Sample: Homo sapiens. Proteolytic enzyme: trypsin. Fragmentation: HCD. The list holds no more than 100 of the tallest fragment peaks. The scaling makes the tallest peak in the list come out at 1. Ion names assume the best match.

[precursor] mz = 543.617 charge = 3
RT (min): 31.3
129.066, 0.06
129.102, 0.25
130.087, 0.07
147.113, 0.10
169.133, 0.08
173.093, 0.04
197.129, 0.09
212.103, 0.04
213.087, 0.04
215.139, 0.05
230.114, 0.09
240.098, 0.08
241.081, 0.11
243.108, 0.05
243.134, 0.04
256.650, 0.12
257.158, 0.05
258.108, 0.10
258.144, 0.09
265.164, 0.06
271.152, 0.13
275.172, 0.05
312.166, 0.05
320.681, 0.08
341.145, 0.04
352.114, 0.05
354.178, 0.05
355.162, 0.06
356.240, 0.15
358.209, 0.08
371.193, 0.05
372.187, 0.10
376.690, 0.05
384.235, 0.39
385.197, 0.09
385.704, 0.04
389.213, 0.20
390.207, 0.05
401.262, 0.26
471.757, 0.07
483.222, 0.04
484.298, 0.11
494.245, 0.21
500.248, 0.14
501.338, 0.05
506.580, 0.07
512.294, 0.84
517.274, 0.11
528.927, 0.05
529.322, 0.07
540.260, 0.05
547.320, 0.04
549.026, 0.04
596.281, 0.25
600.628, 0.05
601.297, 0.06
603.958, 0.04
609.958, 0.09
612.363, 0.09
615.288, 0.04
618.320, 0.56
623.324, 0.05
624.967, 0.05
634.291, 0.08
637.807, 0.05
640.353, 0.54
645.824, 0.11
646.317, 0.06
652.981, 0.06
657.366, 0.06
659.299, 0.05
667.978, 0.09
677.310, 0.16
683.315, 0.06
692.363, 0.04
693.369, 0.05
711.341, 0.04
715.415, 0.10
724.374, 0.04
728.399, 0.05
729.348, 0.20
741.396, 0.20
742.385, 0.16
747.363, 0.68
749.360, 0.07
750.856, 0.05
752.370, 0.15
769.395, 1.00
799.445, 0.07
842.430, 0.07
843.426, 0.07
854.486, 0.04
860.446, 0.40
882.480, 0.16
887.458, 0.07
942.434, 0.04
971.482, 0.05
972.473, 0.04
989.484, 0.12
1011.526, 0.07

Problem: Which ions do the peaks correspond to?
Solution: 147.113 y1+ +K, 275.172 y2+ +Q, 389.213 y3+ +N, 517.274 y4+ +Q, 618.320 y5+ +T, 747.363 y6+ +E, 860.446 y7+ +L, 989.484 y8+ +E, 271.152 b2+ +RN, 384.235 b3+ +L, 512.294 b4+ +Q, 256.650 b4++, 640.353 b5+ +Q, 320.681 b5++, 769.395 b6+ +E, 385.197 b6++, 882.480 b7+ +L, 1011.526 b8+ +E, 129.102 y1-H2O+, 130.087 y1-NH3+, 257.158 y2-H2O+, 258.144 y2-NH3+, 372.187 y3-NH3+, 500.248 y4-NH3+, 601.297 y5-NH3+, 729.348 y6-H2O+, 842.430 y7-H2O+, 843.426 y7-NH3+, 971.482 y8-H2O+, 623.324 b5-NH3+, 312.166 b5-NH3++, 752.370 b6-NH3+, 376.690 b6-NH3++, 356.240 a3+, 484.298 a4+, 741.396 a6+, 854.486 a7+, 212.103 int(TQ-H2O), 215.139 int(EL-CO), 230.114 int(TQ), 240.098 int(QE-H2O), 243.108 int(QN), 243.134 int(EL), 258.108 int(QE), 371.193 int(QEL)

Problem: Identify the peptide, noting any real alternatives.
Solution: RNLQQELETQNQK
Est. probability: 0.99